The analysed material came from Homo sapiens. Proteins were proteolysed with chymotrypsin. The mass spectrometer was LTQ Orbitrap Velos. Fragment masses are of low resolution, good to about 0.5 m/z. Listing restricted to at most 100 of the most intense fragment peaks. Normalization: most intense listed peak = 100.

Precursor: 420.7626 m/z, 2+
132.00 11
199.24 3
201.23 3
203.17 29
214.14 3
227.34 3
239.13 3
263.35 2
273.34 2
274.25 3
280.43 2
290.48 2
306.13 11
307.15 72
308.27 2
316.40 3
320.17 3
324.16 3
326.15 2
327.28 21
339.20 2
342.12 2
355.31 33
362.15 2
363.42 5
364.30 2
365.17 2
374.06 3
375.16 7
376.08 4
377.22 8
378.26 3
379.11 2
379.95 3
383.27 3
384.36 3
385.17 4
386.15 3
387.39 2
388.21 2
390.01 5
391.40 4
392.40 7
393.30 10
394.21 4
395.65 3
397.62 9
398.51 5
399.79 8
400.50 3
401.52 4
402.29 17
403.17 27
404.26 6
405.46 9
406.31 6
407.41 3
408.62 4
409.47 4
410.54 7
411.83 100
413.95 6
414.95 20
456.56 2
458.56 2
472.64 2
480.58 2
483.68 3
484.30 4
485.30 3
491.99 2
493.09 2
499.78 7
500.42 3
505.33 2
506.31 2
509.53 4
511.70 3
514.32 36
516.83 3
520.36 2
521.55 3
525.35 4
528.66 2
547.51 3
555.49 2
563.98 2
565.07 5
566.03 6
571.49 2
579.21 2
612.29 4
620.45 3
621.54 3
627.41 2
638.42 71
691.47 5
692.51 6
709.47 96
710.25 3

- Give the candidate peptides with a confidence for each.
  VNLPTIAL
P(correct): 0.99

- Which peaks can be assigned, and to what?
  y1 = 132.00; y2 = 203.17; b2 = 214.14; b3 = 327.28; precursor-H2O++ = 411.83; y5 = 514.32; b5 = 525.35; b6-H2O = 620.45; y6 = 627.41; b6 = 638.42; b7-H2O = 691.47; b7 = 709.47

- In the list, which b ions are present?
  b2, b3, b5, b6 and b7.

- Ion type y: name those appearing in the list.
  y1, y2, y5 and y6.

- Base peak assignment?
  The ion observed at m/z 411.83 is precursor-H2O++. It represents the whole peptide after loss of water.